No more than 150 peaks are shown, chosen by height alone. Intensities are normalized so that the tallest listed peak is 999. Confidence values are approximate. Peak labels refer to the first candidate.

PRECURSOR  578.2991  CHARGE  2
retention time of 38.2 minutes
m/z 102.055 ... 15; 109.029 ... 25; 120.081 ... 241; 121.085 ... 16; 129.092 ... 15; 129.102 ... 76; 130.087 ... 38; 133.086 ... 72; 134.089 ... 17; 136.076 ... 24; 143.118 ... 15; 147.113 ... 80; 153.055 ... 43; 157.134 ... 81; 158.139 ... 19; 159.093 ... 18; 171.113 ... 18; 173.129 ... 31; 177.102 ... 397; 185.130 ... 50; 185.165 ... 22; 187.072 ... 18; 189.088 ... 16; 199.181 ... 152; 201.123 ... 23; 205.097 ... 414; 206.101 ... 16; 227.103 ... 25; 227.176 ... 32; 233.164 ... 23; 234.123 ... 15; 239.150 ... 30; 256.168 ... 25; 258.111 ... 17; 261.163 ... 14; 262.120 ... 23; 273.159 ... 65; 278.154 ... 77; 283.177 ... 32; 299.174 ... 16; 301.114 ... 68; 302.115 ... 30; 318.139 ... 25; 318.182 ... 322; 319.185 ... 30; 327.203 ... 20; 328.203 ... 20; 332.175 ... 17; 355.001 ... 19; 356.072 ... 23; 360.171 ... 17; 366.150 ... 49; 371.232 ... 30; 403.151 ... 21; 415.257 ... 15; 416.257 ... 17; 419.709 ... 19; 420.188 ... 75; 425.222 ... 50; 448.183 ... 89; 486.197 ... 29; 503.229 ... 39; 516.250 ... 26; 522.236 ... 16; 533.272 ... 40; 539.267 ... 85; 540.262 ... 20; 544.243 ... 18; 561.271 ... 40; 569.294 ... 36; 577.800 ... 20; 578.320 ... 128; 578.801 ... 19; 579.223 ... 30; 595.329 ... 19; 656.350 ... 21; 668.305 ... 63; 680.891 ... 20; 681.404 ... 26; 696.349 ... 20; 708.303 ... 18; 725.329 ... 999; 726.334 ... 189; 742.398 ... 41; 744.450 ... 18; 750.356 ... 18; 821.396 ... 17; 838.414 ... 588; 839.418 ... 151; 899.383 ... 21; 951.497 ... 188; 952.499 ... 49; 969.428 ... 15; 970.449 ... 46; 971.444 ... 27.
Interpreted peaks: immonium E 102.055, immonium F 120.081, immonium F iso1 121.085, y1-H2O 129.102, y1-NH3 130.087, int(IG-CO) 143.118, y1 147.113, int(IG) 171.113, a2 177.102, int(GE) 187.072, int(LI-CO) 199.181, b2 205.097, b2 iso1 206.101, int(LI) 227.176, int(NF-CO) 234.123, int(NF) 262.120, y2 278.154, int(GEN) 301.114, int(GEN) iso1 302.115, b3 318.182, b3 iso1 319.185, y7^2 419.709, y3 425.222, int(GENF) 448.183, y4-NH3 522.236, y4 539.267, parent-H2O^2 569.294, y5 668.305, y6-NH3 708.303, y6 725.329, y6 iso1 726.334, y7 838.414, y7 iso1 839.418, y8 951.497, y8 iso1 952.499
Peptide: GFLIGENFMK
Conf.: 0.99
Chemical formula: C54H82N12O14S; Precursor mass error: +3.7 ppm; Bonds covered: 8 of 9; Protein match: Indole-3-glycerol phosphate synthase (trpC, F0RA53); Position in protein: 235-244; Taxon: Cellulophaga lytica; Precursor neutral mass: 1154.584 Da

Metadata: Organisms in this study: Cellulophaga lytica and Pseudosulfitobacter pseudonitzschiae. Sample conditions: material: cells from agar colonies; medium: RMAR agar (1.2% agar). The peptides come from proteins digested with trypsin. Instrument and fragmentation method: Orbitrap Exploris 480, HCD.